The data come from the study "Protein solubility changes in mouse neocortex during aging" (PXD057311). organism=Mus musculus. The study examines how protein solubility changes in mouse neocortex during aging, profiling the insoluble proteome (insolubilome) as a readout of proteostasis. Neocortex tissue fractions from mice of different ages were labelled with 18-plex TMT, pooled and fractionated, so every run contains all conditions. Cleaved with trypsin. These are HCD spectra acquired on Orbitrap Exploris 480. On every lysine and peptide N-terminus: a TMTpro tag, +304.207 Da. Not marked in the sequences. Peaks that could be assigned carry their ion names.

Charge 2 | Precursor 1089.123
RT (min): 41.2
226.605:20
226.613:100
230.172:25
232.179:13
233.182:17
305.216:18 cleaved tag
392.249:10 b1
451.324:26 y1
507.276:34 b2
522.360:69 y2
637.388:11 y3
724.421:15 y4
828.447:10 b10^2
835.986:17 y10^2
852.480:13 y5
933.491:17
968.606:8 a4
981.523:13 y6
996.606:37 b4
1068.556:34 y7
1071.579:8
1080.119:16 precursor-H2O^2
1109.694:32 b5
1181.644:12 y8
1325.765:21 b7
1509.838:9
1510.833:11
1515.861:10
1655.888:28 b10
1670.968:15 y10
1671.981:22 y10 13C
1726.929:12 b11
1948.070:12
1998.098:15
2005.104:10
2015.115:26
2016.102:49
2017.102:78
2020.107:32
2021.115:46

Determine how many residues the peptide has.
Its length is 12 residues.

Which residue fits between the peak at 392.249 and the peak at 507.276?
The separation is 115.027, consistent with aspartate (D) at residue mass 115.027.

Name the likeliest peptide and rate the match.
SDGKISEQSDAK
Probability correct: 99%

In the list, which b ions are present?
b1, b2, b4, b5, b7, b10 and b11.

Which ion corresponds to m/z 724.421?
The ion y4 gives the peak at m/z 724.421; it corresponds to the last 4 residues (SDAK), charge 1+.

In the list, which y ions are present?
y1, y2, y3, y4, y5, y6, y7, y8 and y10.